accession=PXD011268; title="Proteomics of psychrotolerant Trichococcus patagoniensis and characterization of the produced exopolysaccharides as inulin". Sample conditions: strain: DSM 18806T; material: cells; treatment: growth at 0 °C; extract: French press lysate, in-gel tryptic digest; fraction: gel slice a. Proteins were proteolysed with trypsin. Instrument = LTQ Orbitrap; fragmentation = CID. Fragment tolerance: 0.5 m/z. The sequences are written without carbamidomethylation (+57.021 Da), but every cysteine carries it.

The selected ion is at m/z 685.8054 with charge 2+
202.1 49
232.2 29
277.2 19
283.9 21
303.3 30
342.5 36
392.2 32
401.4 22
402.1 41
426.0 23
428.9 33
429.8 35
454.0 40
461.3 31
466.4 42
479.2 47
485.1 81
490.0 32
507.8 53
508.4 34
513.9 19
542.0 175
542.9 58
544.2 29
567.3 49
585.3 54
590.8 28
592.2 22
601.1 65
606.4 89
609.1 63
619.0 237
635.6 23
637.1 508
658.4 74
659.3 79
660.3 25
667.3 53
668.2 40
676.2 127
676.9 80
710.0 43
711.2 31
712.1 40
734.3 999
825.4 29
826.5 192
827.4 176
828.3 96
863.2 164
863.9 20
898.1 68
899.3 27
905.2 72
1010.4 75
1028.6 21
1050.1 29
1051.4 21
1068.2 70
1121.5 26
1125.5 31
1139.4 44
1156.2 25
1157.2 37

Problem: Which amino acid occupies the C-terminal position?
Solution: Arginine [R].

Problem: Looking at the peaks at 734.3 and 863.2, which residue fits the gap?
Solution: The spacing comes out at 128.9. That corresponds to glutamate (E), residue mass 129.0.

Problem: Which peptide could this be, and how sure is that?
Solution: SASDFEPGNYAGR
Confidence in the match: very high

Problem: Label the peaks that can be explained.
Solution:
- y7, 734.3
- y8, 863.2
- y9, 1010.4
- y11++, 606.4
- b9, 905.2
- b10, 1068.2
- b11, 1139.4
- b5-H2O, 490.0
- b6-H2O, 619.0
- y6 or b6, 637.1
- precursor-H2O++, 676.9

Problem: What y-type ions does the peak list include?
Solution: y7, y8, y9 and y11.

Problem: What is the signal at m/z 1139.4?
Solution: Assignment for m/z 1139.4: b11, i.e. the first 11 residues (SASDFEPGNYA), charge 1+.

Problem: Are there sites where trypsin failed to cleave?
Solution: None were missed.

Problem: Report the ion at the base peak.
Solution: The peak at m/z 734.3 is the ion y7, which here means the last 7 residues (PGNYAGR), charge 1+.